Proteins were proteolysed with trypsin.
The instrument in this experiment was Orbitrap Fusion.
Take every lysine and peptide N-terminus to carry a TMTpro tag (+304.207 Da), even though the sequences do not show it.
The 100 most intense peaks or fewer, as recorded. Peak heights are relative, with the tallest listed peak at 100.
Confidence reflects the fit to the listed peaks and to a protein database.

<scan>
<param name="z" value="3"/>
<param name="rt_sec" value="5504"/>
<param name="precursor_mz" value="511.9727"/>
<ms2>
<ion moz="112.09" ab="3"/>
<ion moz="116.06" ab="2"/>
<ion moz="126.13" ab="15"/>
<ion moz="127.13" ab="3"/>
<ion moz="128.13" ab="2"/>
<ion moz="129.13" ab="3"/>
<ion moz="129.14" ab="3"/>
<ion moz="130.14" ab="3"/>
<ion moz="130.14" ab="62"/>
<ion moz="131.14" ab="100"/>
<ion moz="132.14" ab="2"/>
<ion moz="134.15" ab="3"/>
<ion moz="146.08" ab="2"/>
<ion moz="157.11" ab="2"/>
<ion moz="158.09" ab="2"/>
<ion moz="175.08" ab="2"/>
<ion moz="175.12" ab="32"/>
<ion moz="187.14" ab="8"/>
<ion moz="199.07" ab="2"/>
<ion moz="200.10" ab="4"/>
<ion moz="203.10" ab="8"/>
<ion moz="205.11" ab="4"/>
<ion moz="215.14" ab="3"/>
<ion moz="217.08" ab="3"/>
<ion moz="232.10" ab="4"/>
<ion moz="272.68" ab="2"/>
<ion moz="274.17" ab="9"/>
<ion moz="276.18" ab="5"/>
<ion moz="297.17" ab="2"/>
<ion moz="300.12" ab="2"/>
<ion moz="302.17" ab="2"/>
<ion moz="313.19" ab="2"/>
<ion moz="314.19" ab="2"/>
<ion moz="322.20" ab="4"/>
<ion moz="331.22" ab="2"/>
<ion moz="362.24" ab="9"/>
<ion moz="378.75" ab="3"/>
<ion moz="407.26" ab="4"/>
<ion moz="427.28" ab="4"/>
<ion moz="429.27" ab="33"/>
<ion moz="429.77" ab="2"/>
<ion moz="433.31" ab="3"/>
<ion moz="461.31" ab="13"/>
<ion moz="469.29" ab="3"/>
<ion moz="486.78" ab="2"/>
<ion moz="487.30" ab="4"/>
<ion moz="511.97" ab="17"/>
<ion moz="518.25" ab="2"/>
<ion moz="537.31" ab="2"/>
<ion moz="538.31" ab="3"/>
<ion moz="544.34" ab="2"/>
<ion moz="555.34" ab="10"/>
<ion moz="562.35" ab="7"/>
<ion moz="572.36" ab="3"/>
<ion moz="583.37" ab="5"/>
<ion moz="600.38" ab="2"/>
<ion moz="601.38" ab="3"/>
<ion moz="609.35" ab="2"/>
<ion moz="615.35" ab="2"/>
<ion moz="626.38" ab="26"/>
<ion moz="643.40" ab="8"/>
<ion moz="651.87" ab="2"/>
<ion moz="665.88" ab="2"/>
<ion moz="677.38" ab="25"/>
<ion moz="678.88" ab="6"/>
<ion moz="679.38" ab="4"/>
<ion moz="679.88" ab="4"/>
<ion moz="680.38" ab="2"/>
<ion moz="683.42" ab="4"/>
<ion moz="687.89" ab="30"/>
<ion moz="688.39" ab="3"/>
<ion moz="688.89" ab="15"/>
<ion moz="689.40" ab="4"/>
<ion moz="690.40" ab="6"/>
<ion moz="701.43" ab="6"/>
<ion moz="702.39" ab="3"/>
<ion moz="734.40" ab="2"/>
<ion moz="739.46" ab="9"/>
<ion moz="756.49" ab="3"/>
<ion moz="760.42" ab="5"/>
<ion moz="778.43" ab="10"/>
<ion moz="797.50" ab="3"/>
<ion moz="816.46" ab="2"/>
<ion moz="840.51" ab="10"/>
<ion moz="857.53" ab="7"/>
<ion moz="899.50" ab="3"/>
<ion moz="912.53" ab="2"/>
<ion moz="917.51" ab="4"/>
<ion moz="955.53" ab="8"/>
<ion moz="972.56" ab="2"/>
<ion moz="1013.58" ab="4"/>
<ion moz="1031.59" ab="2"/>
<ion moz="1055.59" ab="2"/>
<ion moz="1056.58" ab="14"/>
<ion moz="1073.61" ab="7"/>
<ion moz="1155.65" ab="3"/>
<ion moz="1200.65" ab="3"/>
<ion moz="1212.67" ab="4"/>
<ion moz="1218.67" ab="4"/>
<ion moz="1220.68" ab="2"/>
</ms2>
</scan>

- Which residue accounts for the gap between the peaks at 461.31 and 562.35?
  Gap of 101.04 observed, consistent with residue mass 101.05 for threonine (T).

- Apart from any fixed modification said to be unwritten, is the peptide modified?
  None to report.

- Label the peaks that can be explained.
  131.14 is reporter ion, 130.14 is reporter ion, 429.27 is y7^2, 175.12 is y1, 626.38 is y5-17, 677.38 is b4, 511.97 is precursor^3, 126.13 is reporter ion, 1056.58 is y9-17, 461.31 is b2, 778.43 is b5, 840.51 is y7-17, 555.34 is y4-17, 362.24 is b1, 739.46 is y6-17, 643.40 is y5, 955.53 is y8-17, 187.14 is int. TL-28, 1073.61 is y9, 857.53 is y7, 562.35 is b3, 760.42 is b5-18, 427.28 is y3-17, 322.20 is y5^2, 200.10 is int. AQ, 378.75 is y6^2, 127.13 is reporter ion, 469.29 is int. AQIR, 1155.65 is y10-17, 217.08 is int. TD, 433.31 is a2, 572.36 is y4, 129.14 is reporter ion, 112.09 is immonium R-17, 130.14 is reporter ion, 215.14 is int. TL, 756.49 is y6, 129.13 is reporter ion, 134.15 is reporter ion, 429.77 is y7^2+i, 158.09 is y1-17, 544.34 is b3-18, 314.19 is y2-17, 199.07 is int. TD-18, 972.56 is y8, 313.19 is int. LAQ, 157.11 is y1-18, 486.78 is y8^2, 1055.59 is y9-18, 132.14 is reporter ion, 537.31 is y9^2, 128.13 is reporter ion, 331.22 is y2

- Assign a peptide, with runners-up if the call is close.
  GVTDTLAQIRR - 99%